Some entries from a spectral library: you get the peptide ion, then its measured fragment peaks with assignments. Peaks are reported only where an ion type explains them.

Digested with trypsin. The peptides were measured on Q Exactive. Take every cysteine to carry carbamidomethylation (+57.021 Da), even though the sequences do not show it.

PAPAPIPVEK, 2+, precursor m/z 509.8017
  129.103 163 (y1-H2O)
  130.086 89 (y1-NH3)
  141.102 767 (a2)
  147.113 149 (y1)
  169.097 433 (b2)
  169.134 64 (int. PV-CO)
  183.149 107 (int. PI-CO)
  197.128 44 (int. PV)
  211.145 86 (int. PI)
  240.135 27 (int. APA)
  258.145 42 (y2-H2O)
  266.151 68 (b3)
  276.156 87 (y2)
  326.171 96 (int. PVE)
  341.710 65 (y6++)
  379.234 40 (int. PAPI)
  425.754 47 (y8++)
  454.261 27 (y4-H2O)
  472.277 999 (y4)
  476.285 22 (int. PAPIP)
  682.411 422 (y6)
  753.456 82 (y7)
  850.503 52 (y8)
Estimated probability: 0.99

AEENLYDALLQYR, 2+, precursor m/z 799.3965
  173.092 88 (a2)
  175.119 59 (y1)
  200.139 22 (int. NL-CO)
  201.087 141 (b2)
  226.082 38 (int. EN-H2O)
  228.135 22 (int. NL)
  244.093 69 (int. EN)
  259.093 20 (int. EE)
  300.156 33 (int. DAL)
  330.130 41 (b3)
  338.183 68 (y2)
  339.167 36 (int. ENL-H2O)
  357.177 31 (int. ENL)
  427.146 34 (b4-NH3)
  444.173 48 (b4)
  466.241 104 (y3)
  529.262 42 (a5)
  540.230 29 (b5-NH3)
  557.257 73 (b5)
  579.326 176 (y4)
  692.410 150 (y5)
  763.445 415 (y6)
  878.475 569 (y7)
  1024.519 21 (y8-NH3)
  1041.538 999 (y8)
  1154.623 228 (y9)
  1251.634 26 (y10-NH3)
  1268.669 176 (y10)
  1380.687 43 (y11-NH3)
  1397.711 102 (y11)
Estimated probability: 0.99

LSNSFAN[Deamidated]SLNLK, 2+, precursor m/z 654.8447
  120.081 579 (Imm-F)
  129.102 381 (y1-H2O)
  130.087 152 (y1-NH3)
  147.113 346 (y1)
  173.129 999 (a2)
  174.087 114 (int. SN-CO)
  183.113 113 (b2-H2O)
  200.139 105 (int. LN-CO)
  201.123 443 (b2)
  202.083 354 (int. SN)
  228.135 104 (int. LN)
  260.197 107 (y2)
  271.102 174 (int. SNS-H2O)
  289.113 109 (int. SNS)
  315.167 131 (b3)
  357.214 166 (y3-NH3)
  374.241 386 (y3)
  384.187 99 (b4-H2O)
  574.350 465 (y5)
  689.385 531 (y6)
  760.420 853 (y7)
  907.489 169 (y8)
  994.515 129 (y9)
Estimated probability: 0.99

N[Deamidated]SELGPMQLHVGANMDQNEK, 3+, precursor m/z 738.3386
  155.082 47 (int. GP)
  175.072 120 (a2)
  185.056 148 (b2-H2O)
  199.072 93 (int. SE-H2O)
  203.067 133 (b2)
  217.083 52 (int. SE)
  258.145 59 (y2-H2O)
  314.099 555 (b3-H2O)
  332.110 352 (b3)
  357.160 154 (int. PMQ)
  373.173 56 (y3-NH3)
  390.199 114 (y3)
  414.182 82 (int. GPMQ)
  445.195 59 (b4)
  470.245 60 (int. PMQL)
  501.232 121 (y4-NH3)
  518.256 131 (y4)
  607.304 92 (int. PMQLH)
  633.284 77 (y5)
  706.370 88 (int. PMQLHV)
  764.326 81 (y6)
  807.876 49 (y14++)
  878.368 112 (y7)
  949.408 90 (y8)
  989.403 83 (y9-NH3)
  1006.427 999 (y9)
  1105.495 566 (y10)
  1225.536 96 (y11-NH3)
  1242.557 775 (y11)
  1355.639 249 (y12)
  1483.700 66 (y13)
  1711.792 308 (y15)
  1750.792 56 (y16-H2O)
  1768.817 654 (y16)
  1881.891 205 (y17)
Estimated probability: 0.95

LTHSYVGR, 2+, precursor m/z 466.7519
  72.082 44 (Imm-V)
  74.061 25 (Imm-T)
  86.097 213 (Imm-L/I)
  110.072 507 (Imm-H)
  112.087 32 (Imm-R-NH3)
  136.076 245 (Imm-Y)
  158.093 47 (y1-NH3)
  175.119 166 (y1)
  187.144 76 (a2)
  215.114 29 (y2-NH3)
  215.139 21 (b2)
  225.098 94 (int. HS)
  232.141 26 (y2)
  239.114 113 (int. TH)
  251.103 36 (int. SY)
  314.182 27 (y3-NH3)
  331.210 61 (y3)
  334.187 37 (b3-H2O)
  352.199 27 (b3)
  487.232 21 (int. HSYV)
  494.272 286 (y4)
  563.296 57 (y5-H2O)
  581.305 999 (y5)
  700.350 369 (y6-H2O)
  718.364 769 (y6)
  801.402 131 (y7-H2O)
  819.410 175 (y7)
Estimated probability: 0.99